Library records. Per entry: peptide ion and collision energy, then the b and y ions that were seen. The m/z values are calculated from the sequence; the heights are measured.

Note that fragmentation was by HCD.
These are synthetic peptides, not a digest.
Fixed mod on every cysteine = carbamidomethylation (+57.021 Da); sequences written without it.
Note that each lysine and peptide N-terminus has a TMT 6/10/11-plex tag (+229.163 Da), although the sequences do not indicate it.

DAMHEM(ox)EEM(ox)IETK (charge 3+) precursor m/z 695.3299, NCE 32
342.670	649	b4^2+
345.197	140	b1
376.276	320	y1
407.192	849	b5^2+
416.234	340	b2
477.323	569	y2
480.709	380	b6^2+
545.231	250	b7^2+
547.275	999	b3
606.366	589	y3
609.752	220	b8^2+
683.270	30	b9^2+
684.334	330	b4

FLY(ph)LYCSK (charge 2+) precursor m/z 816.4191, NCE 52
376.276	100	y1
377.239	999	b1
463.308	90	y2
490.323	440	b2
623.338	50	y3
733.352	120	b3
786.402	20	y4
846.436	20	b4

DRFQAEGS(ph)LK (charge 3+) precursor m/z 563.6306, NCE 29
251.153	250	b2^2+
324.687	100	b3^2+
345.197	190	b1
376.276	909	y1
388.716	280	b4^2+
424.235	200	b5^2+
488.756	999	b6^2+
489.360	939	y2
501.298	120	b2
517.267	400	b7^2+
648.367	110	b3
656.358	40	y3
672.847	70	y9^2+
713.380	70	y4

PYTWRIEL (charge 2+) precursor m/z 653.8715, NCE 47
132.102	150	y1
327.223	30	b1
467.261	160	b5^2+
490.286	709	b2
523.803	40	b6^2+
530.330	120	y4
591.334	999	b3
716.409	110	y5
777.413	190	b4
817.457	90	y6
980.520	50	y7

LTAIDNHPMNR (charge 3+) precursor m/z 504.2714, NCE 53
145.085	10	y2^2+
175.119	619	y1
259.131	30	y4^2+
289.162	190	y2
343.254	909	b1
420.202	310	y3
444.302	999	b2
515.339	719	b3
517.255	829	y4
628.423	100	b4
743.450	280	b5
768.357	20	y6
857.493	20	b6

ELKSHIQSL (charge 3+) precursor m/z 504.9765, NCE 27
132.102	45	y1
219.134	136	y2
347.193	136	y3
458.797	45	b4^2+
527.326	999	b5^2+
583.869	954	b6^2+
647.898	272	b7^2+

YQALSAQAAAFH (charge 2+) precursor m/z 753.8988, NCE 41
156.077	999	y1
303.145	170	y2
374.182	40	y3
393.234	150	b1
445.219	20	y4
516.257	10	y5
521.292	280	b2
592.329	400	b3
705.413	320	b4
792.445	280	b5
863.482	150	b6
991.541	160	b7
1062.578	100	b8
1133.615	60	b9
1204.652	20	b10

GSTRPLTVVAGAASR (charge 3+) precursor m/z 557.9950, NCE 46
175.119	999	y1
262.151	118	y2
287.192	197	b1
316.190	118	b4^2+
333.188	105	y3
374.224	329	b2
404.225	92	y4
421.258	26	b6^2+
461.247	355	y5
471.782	223	b7^2+
472.780	26	y10^2+
475.271	315	b3
521.316	486	b8^2+
532.284	762	y6
570.851	473	b9^2+
599.357	66	y12^2+
606.369	315	b10^2+
631.352	631	y7
634.880	880	b11^2+
670.398	184	b12^2+
705.917	39	b13^2+
730.421	289	y8
831.468	315	y9
944.552	105	y10
1041.605	500	y11

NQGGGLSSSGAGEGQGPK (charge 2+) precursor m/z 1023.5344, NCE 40
344.213	819	b1
376.276	310	y1
472.272	529	b2
473.328	819	y2
529.293	290	b3
530.350	999	y3
586.315	250	b4
643.336	559	b5
658.409	140	y4
715.430	599	y5
756.420	420	b6
843.452	350	b7
844.473	220	y6
901.494	300	y7
930.484	150	b8
972.531	150	y8
1017.516	160	b9
1029.553	210	y9
1074.538	180	b10
1116.585	170	y10
1145.575	180	b11
1202.596	110	b12
1203.617	190	y11
1290.649	150	y12
1331.639	150	b13
1388.660	90	b14
1403.733	30	y13
1460.754	30	y14
1516.719	80	b15
1573.740	50	b16
1574.797	110	y16
1702.856	20	y17

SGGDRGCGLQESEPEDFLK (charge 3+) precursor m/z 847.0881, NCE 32
317.202	130	b1
351.690	90	b5^2+
374.224	40	b2
376.276	999	y1
380.201	40	b6^2+
431.245	40	b3
460.216	40	b7^2+
488.727	70	b8^2+
489.279	130	y6^2+
489.360	460	y2
545.269	110	b9^2+
546.272	420	b4
609.298	220	b10^2+
636.428	869	y3
673.820	400	b11^2+
702.373	70	b5
717.336	260	b12^2+
751.455	380	y4
781.857	559	b13^2+
830.383	50	b14^2+
880.498	160	y5
894.905	80	b15^2+
919.425	20	b7
952.418	460	b16^2+
976.447	20	b8
977.551	779	y6
997.496	70	y15^2+
1025.952	60	b17^2+
1082.494	30	b18^2+
1083.520	50	y17^2+
1106.593	60	y7
1112.031	30	y18^2+
1217.589	50	b10
1322.668	50	y9
1346.632	50	b11
1450.726	10	y10
1562.707	110	b13
1837.884	20	y14
1903.829	30	b16

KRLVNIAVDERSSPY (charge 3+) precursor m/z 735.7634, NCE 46
182.081	150	y1
279.134	999	y2
294.218	30	b1^2+
366.166	40	y3
372.268	100	b2^2+
428.810	30	b3^2+
478.344	40	b4^2+
535.366	330	b5^2+
587.428	50	b1
591.908	170	b6^2+
609.299	150	y5
627.427	250	b7^2+
676.961	50	b8^2+
734.474	300	b9^2+
738.342	450	y6
798.995	70	b10^2+
853.369	50	y7
952.437	30	y8
1023.474	50	y9